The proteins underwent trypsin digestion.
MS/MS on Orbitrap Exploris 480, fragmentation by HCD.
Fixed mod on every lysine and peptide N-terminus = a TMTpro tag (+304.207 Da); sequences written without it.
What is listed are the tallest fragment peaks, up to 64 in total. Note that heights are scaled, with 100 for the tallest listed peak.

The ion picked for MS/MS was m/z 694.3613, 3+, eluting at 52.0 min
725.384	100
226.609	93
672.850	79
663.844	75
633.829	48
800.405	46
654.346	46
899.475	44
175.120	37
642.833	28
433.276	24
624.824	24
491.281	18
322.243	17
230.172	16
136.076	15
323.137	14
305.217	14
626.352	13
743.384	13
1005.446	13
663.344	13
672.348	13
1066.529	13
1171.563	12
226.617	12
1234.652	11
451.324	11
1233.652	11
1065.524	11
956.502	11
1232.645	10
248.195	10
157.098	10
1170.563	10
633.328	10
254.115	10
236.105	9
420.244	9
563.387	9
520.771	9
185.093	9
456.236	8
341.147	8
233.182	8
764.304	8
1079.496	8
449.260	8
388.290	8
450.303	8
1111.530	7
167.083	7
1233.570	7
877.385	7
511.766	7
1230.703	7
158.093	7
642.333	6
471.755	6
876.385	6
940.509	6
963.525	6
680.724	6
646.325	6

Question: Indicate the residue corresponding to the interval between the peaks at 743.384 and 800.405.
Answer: The peaks are 57.021 apart, matching glycine (G) with residue mass 57.021.

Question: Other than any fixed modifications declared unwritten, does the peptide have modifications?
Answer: No reportable modification.

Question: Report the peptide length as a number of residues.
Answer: It has 18 residues.

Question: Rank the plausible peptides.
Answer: DAYAPSSSVVGTSVGSHR, probability 99%

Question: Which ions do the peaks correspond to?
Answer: {"725.38": "b4", "800.41": "y8", "654.35": "b3", "899.48": "y9", "175.12": "y1", "491.28": "b2", "136.08": "imm(Y)", "305.22": "intact tag", "626.35": "a3", "743.38": "y7", "1066.53": "b8-18 13C", "1065.52": "b8-18", "420.24": "b1", "456.24": "y4", "158.09": "y1-17", "642.33": "y6"}

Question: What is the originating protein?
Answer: RNA-binding protein 15 (Rbm15, Q0VBL3), residues 263 to 280.

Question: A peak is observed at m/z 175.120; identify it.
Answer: What appears at m/z 175.120 is y1, namely the last residue (R), charge 1+.

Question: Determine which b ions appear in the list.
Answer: b1, b2, b3 and b4.